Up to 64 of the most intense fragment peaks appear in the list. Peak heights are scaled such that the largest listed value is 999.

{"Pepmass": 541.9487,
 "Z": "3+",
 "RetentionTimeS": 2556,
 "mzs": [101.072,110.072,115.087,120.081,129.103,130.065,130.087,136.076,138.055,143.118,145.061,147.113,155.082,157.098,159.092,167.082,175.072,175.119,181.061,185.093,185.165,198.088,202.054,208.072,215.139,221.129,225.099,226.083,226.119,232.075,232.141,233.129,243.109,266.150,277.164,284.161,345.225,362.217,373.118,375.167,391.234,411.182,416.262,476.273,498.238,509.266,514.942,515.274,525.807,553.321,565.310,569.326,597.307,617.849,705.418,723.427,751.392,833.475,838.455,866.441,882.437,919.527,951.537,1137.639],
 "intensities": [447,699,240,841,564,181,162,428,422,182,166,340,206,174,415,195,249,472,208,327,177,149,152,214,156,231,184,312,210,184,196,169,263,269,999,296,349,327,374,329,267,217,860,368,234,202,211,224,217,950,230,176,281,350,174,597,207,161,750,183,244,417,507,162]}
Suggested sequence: QNM[Oxidation]PSVIDGIHALGR [99%]
Modifications: oxidation on M3 | Formula: C68H114N22O22S | Error: +2.7 ppm | Intensity explained: 52% | Protein: Transgelin-3-like (LOC116290246, A0A6P8H9H3) | Residues: 115-129 | Neutral mass: 1622.824 Da
Peak labels: 277.16 y5^2, 553.32 y5, 416.26 y4, 838.46 y8, 110.07 H immonium, 723.43 y7, 951.54 y9, 175.12 y1, 101.07 a1, 373.12 b3-17, 476.27 y9^2, 617.85 y12^2, 345.23 y3, 185.09 int PS, 362.22 y7^2, 226.08 b2-17, 284.16 int PSV, 266.15 int PSV-18, 243.11 b2, 525.81 y10^2, 232.14 y2, 167.08 int PS-18, 225.10 b2-18, 569.33 y11^2, 157.10 int PS-28, 1137.64 y11

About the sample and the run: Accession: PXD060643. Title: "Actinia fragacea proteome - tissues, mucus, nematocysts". The sample is from Actinia fragacea. Conditions of this sample: extract: SDT buffer protein extract, trypsin digest. The peptides result from digestion with trypsin. These are HCD spectra acquired on Q Exactive HF.